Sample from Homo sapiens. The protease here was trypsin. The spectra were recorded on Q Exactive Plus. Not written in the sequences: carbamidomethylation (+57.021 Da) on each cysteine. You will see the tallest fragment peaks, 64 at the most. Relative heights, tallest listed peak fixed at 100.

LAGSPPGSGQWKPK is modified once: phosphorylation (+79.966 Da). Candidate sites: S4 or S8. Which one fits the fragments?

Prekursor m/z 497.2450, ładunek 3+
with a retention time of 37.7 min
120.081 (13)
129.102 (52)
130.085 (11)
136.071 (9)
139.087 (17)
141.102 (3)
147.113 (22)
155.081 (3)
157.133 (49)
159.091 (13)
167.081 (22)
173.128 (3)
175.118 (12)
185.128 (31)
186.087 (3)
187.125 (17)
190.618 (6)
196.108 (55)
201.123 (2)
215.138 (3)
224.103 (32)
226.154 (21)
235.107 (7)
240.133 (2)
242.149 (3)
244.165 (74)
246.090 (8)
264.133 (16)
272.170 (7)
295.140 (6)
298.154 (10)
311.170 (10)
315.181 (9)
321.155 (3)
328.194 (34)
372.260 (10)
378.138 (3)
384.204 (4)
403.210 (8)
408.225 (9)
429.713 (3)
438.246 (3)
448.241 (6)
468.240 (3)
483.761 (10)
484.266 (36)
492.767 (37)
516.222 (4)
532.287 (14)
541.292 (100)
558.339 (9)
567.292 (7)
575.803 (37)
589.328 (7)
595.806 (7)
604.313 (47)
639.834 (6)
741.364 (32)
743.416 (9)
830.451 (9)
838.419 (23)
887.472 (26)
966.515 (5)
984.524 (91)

So it is S4: LAGS(ph)PPGSGQWKPK. S4, not S8, is consistent with y9++ at 492.767, y10++ at 541.292 and y9 at 984.524.

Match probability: 99%
Matched peaks:
  147.113 y1
  244.165 y2
  372.260 y3
  558.339 y4
  743.416 y6
  830.451 y7
  887.472 y8
  984.524 y9
  492.767 y9++
  541.292 y10++
  185.128 b2
  242.149 b3
  129.102 y1-H2O
  130.085 y1-NH3
  226.154 y2-H2O
  966.515 y9-H2O
  483.761 y9-H2O++
  532.287 y10-H2O++
  575.803 y11-H3PO4++
  604.313 y12-H3PO4++
  639.834 y13-H3PO4++
  311.170 b4-H3PO4
  408.225 b5-H3PO4
  157.133 a2
  155.081 int. PG
  186.087 int. GQ
  315.181 int. WK
  159.091 Imm-W